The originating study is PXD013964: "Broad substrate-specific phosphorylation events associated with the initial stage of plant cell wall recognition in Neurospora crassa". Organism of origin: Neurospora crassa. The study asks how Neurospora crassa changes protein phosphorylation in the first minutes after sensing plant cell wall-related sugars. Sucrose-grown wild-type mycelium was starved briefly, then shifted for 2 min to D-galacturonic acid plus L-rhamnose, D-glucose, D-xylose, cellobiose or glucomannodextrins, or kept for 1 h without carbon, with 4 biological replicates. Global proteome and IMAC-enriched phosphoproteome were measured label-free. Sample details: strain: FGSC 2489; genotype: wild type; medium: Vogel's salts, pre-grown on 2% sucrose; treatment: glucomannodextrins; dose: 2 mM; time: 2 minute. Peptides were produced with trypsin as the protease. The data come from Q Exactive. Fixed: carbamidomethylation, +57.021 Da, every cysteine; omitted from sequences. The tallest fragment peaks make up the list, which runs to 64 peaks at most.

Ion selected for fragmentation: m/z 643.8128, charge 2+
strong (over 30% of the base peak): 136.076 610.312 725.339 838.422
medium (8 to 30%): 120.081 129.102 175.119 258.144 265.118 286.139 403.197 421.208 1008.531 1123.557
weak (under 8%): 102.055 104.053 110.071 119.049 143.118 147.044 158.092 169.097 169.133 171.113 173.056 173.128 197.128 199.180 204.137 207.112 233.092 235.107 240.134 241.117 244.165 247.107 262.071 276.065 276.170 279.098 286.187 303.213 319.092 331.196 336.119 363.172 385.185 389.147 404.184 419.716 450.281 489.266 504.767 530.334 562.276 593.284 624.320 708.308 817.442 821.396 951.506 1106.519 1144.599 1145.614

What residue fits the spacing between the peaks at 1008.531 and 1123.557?
The step is 115.026; asparagine (N) with deamidation has residue mass 115.027 and matches it.

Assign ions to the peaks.
175.119 (y1); 303.213 (y2); 450.281 (y3); 610.312 (y4); 725.339 (y5); 363.172 (y5 2+); 838.422 (y6); 419.716 (y6 2+); 951.506 (y7); 1008.531 (y8); 504.767 (y8 2+); 1123.557 (y9); 279.098 (b2); 336.119 (b3); 158.092 (y1-NH3); 286.187 (y2-NH3); 593.284 (y4-NH3); 708.308 (y5-NH3); 821.396 (y6-NH3); 1106.519 (y9-NH3); 262.071 (b2-NH3); 319.092 (b3-NH3); 143.118 (internal GI-CO); 171.113 (internal GI); 173.056 (internal N[Deamidated]G); 276.065 (internal DC); 276.170 (internal FK); 286.139 (internal N[Deamidated]GI); 389.147 (internal IDC); 120.081 (Imm-F); 136.076 (Imm-Y)

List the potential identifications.
#1 YN[Deamidated]GIIDCFKR (confidence 99%)